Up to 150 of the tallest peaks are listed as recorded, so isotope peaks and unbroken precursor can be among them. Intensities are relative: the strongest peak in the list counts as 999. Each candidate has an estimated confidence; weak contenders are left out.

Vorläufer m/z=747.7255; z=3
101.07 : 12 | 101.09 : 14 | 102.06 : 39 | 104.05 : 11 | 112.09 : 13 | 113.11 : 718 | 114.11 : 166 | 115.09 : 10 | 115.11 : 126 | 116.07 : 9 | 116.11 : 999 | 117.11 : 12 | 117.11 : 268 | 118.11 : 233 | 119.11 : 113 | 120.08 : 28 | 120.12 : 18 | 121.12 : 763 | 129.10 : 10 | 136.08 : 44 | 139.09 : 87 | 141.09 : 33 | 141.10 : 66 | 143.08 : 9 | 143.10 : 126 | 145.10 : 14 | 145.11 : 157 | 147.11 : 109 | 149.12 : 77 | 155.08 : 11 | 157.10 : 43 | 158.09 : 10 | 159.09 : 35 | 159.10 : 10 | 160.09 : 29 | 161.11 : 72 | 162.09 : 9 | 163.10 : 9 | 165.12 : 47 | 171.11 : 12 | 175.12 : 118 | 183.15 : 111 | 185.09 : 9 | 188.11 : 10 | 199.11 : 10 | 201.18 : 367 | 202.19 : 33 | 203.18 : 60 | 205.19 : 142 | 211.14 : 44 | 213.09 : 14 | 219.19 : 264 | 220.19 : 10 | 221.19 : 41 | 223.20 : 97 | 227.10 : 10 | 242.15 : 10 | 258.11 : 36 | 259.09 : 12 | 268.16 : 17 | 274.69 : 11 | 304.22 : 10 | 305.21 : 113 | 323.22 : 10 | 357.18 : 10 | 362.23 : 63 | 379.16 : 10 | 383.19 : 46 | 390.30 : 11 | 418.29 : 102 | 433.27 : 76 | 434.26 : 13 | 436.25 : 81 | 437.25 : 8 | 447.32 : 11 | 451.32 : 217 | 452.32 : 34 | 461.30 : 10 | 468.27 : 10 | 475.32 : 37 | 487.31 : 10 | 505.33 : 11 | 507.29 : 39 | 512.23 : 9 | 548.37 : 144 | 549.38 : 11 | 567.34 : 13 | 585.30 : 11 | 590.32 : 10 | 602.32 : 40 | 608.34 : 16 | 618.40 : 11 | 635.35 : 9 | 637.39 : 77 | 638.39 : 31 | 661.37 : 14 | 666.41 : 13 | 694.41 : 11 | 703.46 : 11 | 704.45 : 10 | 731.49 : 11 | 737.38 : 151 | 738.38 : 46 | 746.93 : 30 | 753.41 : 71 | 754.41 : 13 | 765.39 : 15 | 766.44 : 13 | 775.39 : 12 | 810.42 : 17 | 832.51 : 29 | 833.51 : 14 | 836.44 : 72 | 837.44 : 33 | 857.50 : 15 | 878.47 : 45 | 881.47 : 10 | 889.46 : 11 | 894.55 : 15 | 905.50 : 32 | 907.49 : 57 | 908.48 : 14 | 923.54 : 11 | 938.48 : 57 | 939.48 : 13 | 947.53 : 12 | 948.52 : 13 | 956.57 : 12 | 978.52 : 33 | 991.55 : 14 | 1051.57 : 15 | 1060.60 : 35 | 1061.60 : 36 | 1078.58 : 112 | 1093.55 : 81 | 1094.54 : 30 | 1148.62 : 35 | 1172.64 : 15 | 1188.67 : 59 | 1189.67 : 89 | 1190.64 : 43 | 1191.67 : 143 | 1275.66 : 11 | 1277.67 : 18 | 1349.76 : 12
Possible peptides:
1) (+304.21)-MATEVAADPLGDEWK(+304.21) | 99%
Mods: an iTRAQ 8-plex tag on the N-terminus and an iTRAQ 8-plex tag on K15
Chemical formula: C85[13C]14H157N23[15N]2O31S
Calculated monoisotopic mass: 2240.1608 Da
Error: -2.8 ppm
Matched intensity: 53%
Backbone bonds with an ion: 14 of 14
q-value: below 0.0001
From protein: 40S ribosomal protein S6 (A0A3Q1FIS6)
Location: 32-46
Organism: Acanthochromis polyacanthus
Order taken from the database: none
Peaks accounted for:
mz,ion
102.06,imm E
104.05,imm M
113.11,reporter
114.11,reporter
115.11,reporter
116.11,reporter
117.11,reporter
117.11,reporter
118.11,reporter
119.11,reporter
120.12,reporter
121.12,reporter
159.09,imm W
305.21,whole tag
436.25,b1
437.25,b1 isotope
451.32,y1
452.32,y1 isotope
507.29,b2
590.32,b3-H2O
608.34,b3
637.39,y2
638.39,y2 isotope
737.38,b4
738.38,b4 isotope
766.44,y3
836.44,b5
837.44,b5 isotope
881.47,y4
889.46,b6-H2O
907.49,b6
938.48,y5
939.48,y5 isotope
978.52,b7
1051.57,y6
1093.55,b8
1148.62,y7
Likely also present: (+304.21)-LSLLYPATTGR (2+), giving y1 175.12, b2 505.33, y6 602.32, b4 731.49, y7 765.39, y8 878.47, b5 894.55, y9 991.55, y10 1078.58

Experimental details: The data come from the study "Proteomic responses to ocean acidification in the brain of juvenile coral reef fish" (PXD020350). The specimen is from Acanthochromis polyacanthus. The sample: material: whole brain; time: juvenile, 5 weeks old; extract: protein, tryptic peptides, SCX fractionated; mixed channels: control and elevated CO2 (short-term, long-term, inter-generational) for sensitive and tolerant parental phenotypes. Protease used: trypsin. Analysis was carried out on Q Exactive HF.